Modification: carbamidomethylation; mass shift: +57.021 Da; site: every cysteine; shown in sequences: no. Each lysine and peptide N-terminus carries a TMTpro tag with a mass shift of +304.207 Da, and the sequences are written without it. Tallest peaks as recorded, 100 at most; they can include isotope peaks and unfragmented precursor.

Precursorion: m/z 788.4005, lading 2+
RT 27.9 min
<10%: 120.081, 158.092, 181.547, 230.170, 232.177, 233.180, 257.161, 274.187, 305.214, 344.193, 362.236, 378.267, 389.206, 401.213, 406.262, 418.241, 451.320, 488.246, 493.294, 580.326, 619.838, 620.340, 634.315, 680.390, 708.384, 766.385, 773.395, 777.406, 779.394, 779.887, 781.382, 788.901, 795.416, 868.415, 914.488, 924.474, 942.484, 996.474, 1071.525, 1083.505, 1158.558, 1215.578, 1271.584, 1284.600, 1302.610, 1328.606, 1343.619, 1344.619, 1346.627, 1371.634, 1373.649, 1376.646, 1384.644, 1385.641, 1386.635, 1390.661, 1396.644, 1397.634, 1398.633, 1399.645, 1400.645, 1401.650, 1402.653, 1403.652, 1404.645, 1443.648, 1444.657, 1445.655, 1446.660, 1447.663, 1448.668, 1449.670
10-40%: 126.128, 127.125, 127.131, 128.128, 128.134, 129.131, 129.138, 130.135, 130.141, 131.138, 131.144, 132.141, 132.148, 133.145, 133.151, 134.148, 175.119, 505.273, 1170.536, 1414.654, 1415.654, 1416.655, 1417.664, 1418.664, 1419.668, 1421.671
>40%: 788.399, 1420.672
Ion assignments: 175.119 = y1 +R, 274.187 = y2 +V, 418.241 = y4 +GS, 505.273 = y5 +S, 634.315 = y6 +E, 781.382 = y7 +F, 868.415 = y8 +S, 996.474 = y9 +Q, 1083.505 = y10 +S, 1170.536 = y11 +S, 406.262 = b1 +T, 493.294 = b2 +S, 580.326 = b3 +S, 708.384 = b4 +Q, 795.416 = b5 +S, 942.484 = b6 +F, 1071.525 = b7 +E, 1158.558 = b8 +S, 1215.578 = b9 +G, 1302.610 = b10 +S, 158.092 = y1-NH3, 257.161 = y2-NH3, 344.193 = y3-NH3, 401.213 = y4-NH3, 488.246 = y5-NH3, 777.406 = b5-H2O, 924.474 = b6-H2O, 1284.600 = b10-H2O, 1384.644 = b11-NH3, 378.267 = a1, 680.390 = a4, 914.488 = a6, 779.394 = precursor-H2O++, 788.399 = precursor++, 120.081 = Imm-F, 305.214 = whole tag, 126.128 = reporter ion, 127.125 = reporter ion, 127.131 = reporter ion, 128.128 = reporter ion, 128.134 = reporter ion, 129.131 = reporter ion, 129.138 = reporter ion, 130.135 = reporter ion, 130.141 = reporter ion, 131.138 = reporter ion, 131.144 = reporter ion, 132.141 = reporter ion, 132.148 = reporter ion, 133.145 = reporter ion, 133.151 = reporter ion, 134.148 = reporter ion, 788.901 = precursor++ isotope
Matches: {"TSSQSFESGSVR": 0.99}
Elemental formula: C59[13C]7H107N17[15N]2O25
Monoisotopic mass: 1574.7861 Da
Precursor error: +0.2 ppm
Explained intensity: 63%
Backbone bonds with an ion: 11 of 11
Organism: Mus musculus
Observed mass: 1574.786 Da
Order not fixed by the main ion series: none

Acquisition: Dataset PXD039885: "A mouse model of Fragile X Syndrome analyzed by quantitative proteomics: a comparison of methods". Taxon: Mus musculus. Sample conditions: material: cerebellum; tmt mix: wild type and Fmr1 knockout. The protease here was trypsin. Mass spectrometer: Orbitrap Eclipse. Fragmentation method: HCD.